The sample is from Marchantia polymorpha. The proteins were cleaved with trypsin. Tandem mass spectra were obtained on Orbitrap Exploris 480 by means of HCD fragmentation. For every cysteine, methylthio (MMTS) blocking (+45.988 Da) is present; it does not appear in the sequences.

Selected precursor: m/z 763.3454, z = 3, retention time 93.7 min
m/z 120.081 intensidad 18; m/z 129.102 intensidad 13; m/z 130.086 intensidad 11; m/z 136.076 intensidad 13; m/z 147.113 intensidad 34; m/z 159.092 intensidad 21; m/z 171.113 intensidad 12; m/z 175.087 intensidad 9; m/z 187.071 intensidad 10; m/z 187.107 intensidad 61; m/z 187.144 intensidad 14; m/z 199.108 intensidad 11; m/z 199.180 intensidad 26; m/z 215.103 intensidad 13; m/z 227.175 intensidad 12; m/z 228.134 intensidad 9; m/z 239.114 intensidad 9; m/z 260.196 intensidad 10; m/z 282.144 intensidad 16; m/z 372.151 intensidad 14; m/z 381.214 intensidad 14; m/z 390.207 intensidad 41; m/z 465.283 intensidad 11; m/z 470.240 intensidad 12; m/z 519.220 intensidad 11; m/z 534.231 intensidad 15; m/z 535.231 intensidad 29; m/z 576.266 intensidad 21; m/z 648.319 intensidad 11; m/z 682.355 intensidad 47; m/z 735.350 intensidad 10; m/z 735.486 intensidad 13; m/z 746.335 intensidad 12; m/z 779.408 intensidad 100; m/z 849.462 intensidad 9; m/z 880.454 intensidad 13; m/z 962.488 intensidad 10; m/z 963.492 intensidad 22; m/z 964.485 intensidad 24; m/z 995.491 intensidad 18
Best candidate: DVPTTFETSGEEDTPPGFAYK
Reliability: 90%
Modifications: none
Chemical formula: C102H146N22O38
Calculated mass: 2287.0168 Da
Mass error: -1.1 ppm
Bond coverage: 7 of 20
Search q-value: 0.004
Protein match: Uncharacterized protein (AXG93_2381s1380, A0A176VQ56)
Protein's organism: Marchantia polymorpha
Observed mass: 2287.014 Da
Termini: one end was not made by the enzyme
Order not shown by the fragments: D1-V2, P3-E12, P16-F18, A19-Y20
Explained peaks: 120.081 (Imm-F); 129.102 (y1-H2O); 130.086 (y1-NH3); 136.076 (Imm-Y); 147.113 (y1); 171.113 (internal PT-CO); 187.071 (internal GE); 187.107 (a2); 199.108 (internal PT); 215.103 (b2); 381.214 (y3); 390.207 (y7++); 470.240 (internal PPGFA); 576.266 (internal PTTFE); 682.355 (y6); 779.408 (y7); 880.454 (y8); 995.491 (y9)